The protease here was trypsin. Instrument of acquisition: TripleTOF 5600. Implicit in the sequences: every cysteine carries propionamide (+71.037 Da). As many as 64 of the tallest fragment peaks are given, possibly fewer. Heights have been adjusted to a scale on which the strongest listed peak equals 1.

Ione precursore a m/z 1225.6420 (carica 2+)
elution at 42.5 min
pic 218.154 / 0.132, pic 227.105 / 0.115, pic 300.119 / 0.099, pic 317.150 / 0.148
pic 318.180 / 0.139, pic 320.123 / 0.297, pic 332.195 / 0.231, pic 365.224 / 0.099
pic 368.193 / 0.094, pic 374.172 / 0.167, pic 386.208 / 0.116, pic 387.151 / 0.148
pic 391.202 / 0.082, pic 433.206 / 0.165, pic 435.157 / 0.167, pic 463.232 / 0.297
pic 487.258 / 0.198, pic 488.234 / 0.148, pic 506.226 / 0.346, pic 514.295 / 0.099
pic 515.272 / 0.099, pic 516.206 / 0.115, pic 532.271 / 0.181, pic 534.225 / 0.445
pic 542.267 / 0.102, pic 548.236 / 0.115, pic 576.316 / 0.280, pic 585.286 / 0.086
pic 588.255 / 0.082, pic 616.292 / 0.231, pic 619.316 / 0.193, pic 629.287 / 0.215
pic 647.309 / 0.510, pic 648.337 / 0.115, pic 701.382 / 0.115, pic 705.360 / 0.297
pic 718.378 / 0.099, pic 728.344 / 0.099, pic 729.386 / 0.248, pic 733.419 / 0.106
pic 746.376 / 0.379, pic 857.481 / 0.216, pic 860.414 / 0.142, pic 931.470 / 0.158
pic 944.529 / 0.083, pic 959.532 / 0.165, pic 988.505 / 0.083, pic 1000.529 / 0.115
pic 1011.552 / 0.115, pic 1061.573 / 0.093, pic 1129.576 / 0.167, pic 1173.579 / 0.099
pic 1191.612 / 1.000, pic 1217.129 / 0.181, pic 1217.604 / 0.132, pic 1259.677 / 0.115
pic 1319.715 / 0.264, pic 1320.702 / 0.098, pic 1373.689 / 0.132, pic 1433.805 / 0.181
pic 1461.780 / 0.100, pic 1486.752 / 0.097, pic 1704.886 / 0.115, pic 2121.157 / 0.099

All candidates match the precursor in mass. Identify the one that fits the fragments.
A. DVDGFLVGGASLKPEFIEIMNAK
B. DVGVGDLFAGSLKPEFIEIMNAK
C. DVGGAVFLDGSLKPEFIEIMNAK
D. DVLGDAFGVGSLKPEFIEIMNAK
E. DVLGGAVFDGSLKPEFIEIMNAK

A, namely DVDGFLVGGASLKPEFIEIMNAK. Counting the matched b and y ions gives 16 for A, 9 for B, 10 for C, 9 for D and 9 for E.

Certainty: near certain
Matched peaks: 218.154 -> y2+, 332.195 -> y3+, 463.232 -> y4+, 576.316 -> y5+, 705.360 -> y6+, 1191.612 -> y10+, 1319.715 -> y11+, 1704.886 -> y16+, 2121.157 -> y20+, 387.151 -> b4+, 534.225 -> b5+, 647.309 -> b6+, 746.376 -> b7+, 860.414 -> b9+, 931.470 -> b10+, 1259.677 -> b13+, 1173.579 -> y10-H2O+, 516.206 -> b5-H2O+, 629.287 -> b6-H2O+, 506.226 -> a5+, 619.316 -> a6+, 718.378 -> a7+, 1217.129 -> p-NH3++, 227.105 -> int(PE), 374.172 -> int(PEF), 487.258 -> int(PEFI), 729.386 -> int(PEFIEI)